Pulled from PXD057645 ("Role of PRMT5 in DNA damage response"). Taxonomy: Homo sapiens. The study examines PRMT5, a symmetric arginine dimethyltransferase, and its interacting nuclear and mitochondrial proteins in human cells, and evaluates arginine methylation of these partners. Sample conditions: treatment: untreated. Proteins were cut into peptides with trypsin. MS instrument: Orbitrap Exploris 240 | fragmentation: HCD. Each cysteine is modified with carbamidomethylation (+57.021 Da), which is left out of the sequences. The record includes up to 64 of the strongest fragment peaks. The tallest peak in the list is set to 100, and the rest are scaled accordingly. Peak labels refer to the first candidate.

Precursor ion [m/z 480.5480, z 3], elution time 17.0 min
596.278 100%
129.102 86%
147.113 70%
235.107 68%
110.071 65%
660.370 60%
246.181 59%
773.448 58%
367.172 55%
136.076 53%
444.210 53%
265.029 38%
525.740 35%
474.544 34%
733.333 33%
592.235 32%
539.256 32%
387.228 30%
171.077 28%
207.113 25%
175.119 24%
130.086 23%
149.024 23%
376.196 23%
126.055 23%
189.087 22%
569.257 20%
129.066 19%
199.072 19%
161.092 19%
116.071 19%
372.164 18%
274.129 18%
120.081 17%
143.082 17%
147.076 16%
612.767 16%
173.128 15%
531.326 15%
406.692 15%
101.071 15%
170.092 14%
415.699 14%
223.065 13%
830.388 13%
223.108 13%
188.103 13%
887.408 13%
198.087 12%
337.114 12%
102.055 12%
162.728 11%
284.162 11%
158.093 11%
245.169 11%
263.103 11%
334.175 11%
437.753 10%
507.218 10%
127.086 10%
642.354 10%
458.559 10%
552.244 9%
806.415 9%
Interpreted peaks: [(101.071, "a1"), (110.071, "imm. H"), (136.076, "imm. Y"), (158.093, "y1-NH3"), (175.119, "y1"), (188.103, "a2"), (198.087, "b2-H2O"), (199.072, "b2-NH3"), (367.172, "y7^2"), (376.196, "y4"), (406.692, "y8-H2O^2"), (415.699, "y8^2"), (444.210, "y9^2"), (474.544, "prec-H2O^3"), (525.740, "y10^2"), (539.256, "y5"), (569.257, "y11^2"), (592.235, "b6-H2O"), (596.278, "y6"), (612.767, "y12^2"), (733.333, "y7"), (830.388, "y8"), (887.408, "y9")]
Best hit: QSSSYGPHGYGSGR
Assignment confidence: high
Chemical formula: C60H86N20O22
Precursor error: -0.3 ppm
Share of listed intensity explained: 42%
Protein match: Hornerin (HRNR, Q86YZ3)
Residues: 554-567
Neutral mass: 1438.622 Da